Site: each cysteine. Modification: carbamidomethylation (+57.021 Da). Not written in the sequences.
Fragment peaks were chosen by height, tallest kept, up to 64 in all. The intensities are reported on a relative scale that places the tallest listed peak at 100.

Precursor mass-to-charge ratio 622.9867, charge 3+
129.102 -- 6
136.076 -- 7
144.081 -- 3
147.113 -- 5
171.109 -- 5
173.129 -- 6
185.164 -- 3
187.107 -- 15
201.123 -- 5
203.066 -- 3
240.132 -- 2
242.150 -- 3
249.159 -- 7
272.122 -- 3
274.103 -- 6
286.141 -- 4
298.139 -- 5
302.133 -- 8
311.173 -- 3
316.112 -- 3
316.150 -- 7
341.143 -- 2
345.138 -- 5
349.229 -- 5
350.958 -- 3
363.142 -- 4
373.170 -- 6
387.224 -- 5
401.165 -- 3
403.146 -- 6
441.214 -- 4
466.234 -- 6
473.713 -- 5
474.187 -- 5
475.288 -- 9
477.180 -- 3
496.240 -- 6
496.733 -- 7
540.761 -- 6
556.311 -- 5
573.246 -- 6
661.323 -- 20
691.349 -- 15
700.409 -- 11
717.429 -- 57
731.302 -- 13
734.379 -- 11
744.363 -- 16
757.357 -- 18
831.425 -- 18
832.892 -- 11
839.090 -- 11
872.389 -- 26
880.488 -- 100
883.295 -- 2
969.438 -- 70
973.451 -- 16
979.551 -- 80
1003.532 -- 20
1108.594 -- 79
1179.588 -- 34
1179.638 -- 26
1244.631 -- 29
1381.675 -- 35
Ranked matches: {"ISDVASDAEVYGGKNTIK": 0.99}
Molecular formula: C80H131N21O30
Calculated mass: 1865.9371 Da
Matched intensity: 61%
Backbone bonds with an ion: 10 of 17
Protein's organism: Chlamydomonas reinhardtii
Measured neutral mass: 1865.938 Da
Residues whose order the peaks leave open: I1-S2, V4-A5, S6-D7, G12-K14, N15-I17
Peak identities: 880.488 is y8, 979.551 is y9, 1108.594 is y10, 969.438 is b10-H2O, 717.429 is y7, 1381.675 is y13, 1179.638 is y11, 691.349 is y13(2+), 700.409 is y7-NH3, 475.288 is y4, 302.133 is internal-SDV, 316.150 is b3, 136.076 is immonium Y, 129.102 is y1-H2O, 373.170 is internal-SDVA, 274.103 is internal-ASD, 403.146 is internal-SDAE, 173.129 is a2, 201.123 is b2, 147.113 is y1, 298.139 is b3-H2O, 345.138 is internal-ASDA, 286.141 is internal-DVA, 316.112 is internal-DAE, 203.066 is internal-SD

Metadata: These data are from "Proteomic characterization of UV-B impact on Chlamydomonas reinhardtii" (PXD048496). Sample from Chlamydomonas reinhardtii. The sample: material: cells, membrane-enriched pellet; treatment: control (UV-B blocked); time: 16 h; medium: High Salt Medium. Cleavage enzyme: trypsin. The mass spectrometer used for acquisition was Q Exactive HF.